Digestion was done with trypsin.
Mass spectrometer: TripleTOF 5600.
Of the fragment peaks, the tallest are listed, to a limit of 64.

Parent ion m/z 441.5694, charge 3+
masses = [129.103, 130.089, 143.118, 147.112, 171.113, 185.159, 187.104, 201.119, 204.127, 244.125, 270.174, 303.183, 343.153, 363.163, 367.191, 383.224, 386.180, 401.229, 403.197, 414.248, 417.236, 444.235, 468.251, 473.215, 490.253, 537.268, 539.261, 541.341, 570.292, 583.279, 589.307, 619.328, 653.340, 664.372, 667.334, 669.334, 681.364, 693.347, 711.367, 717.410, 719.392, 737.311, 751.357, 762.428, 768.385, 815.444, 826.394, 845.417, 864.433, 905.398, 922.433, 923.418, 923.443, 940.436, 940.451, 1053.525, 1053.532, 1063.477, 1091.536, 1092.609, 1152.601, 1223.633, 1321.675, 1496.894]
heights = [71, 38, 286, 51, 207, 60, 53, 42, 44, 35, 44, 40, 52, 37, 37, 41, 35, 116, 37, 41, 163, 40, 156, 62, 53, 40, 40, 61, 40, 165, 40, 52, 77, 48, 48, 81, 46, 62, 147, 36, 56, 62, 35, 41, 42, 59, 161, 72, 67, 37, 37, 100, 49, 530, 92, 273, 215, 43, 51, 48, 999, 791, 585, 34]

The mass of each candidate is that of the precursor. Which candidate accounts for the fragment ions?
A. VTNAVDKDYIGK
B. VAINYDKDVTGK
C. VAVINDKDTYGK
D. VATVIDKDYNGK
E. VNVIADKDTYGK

The answer is C.

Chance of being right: 0.99
Fragment matches: y1 147.112, y3 367.191, y4 468.251, y5 583.279, y6 711.367, y7 826.394, y8 940.436, y9 1053.525, y10 1152.601, y11 1223.633, b2 171.113, y1-18 129.103, y6-18 693.347, y8-18 922.433, y8-17 923.418, a2 143.118